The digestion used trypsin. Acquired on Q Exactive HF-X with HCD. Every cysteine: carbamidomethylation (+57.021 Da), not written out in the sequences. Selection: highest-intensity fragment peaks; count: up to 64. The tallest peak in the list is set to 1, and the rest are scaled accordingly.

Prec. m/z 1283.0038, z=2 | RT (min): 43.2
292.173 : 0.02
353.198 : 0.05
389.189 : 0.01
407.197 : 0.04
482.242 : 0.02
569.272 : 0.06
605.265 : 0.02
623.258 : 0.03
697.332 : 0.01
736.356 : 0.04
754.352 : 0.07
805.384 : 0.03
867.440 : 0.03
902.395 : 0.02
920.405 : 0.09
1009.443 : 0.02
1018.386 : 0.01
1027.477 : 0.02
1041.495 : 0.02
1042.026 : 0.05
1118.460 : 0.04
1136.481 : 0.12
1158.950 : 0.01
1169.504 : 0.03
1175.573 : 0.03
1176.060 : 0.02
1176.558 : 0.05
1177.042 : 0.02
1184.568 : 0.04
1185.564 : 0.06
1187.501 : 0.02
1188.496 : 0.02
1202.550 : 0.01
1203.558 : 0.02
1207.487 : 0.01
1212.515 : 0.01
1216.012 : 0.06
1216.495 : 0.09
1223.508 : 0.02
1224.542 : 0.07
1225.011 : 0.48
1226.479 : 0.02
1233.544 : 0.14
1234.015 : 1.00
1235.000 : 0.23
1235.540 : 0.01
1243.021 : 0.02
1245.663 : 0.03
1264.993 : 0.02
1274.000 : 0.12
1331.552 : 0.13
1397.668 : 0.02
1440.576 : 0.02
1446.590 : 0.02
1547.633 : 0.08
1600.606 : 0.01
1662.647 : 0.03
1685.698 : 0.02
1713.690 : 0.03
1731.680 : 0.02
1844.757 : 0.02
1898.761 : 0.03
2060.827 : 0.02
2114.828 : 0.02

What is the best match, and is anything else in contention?
ER[Label:13C(6)]DSELS[Phospho]DTDSGCCLGQSESDK[Label:2H(4)]
Chance of being right: 90%
Competing matches: ER[Label:13C(6)]DS[Phospho]ELSDTDSGCCLGQSESDK[Label:2H(4)] 5%
Positional isomers that this scan does not fully resolve.

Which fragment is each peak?
b2	292.17
y3	353.20
b3-H2O	389.19
b3	407.20
y4	482.24
y5	569.27
b5-H2O	605.27
y6	697.33
b6	736.36
y7	754.35
b7-H3PO4	805.38
y8	867.44
b8-H3PO4	920.41
b8	1018.39
y9	1027.48
b10-H3PO4	1136.48
b21-H3PO4++	1158.95
y10-H2O	1169.50
y10	1187.50
y10 M+1	1188.50
b11-H3PO4	1223.51
p-H3PO4++	1234.02
p-H2O++	1274.00
y12	1331.55
b13-H3PO4	1440.58
y13	1446.59
y14	1547.63
b14-H3PO4	1600.61
y15	1662.65
b15-H3PO4	1713.69
y16-H3PO4	1731.68
y17-H3PO4	1844.76
b17-H3PO4	1898.76
y19-H3PO4	2060.83
b19-H3PO4	2114.83

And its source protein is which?
E3 ubiquitin-protein ligase UHRF1 (UHRF1, Q96T88), residues 85 to 106.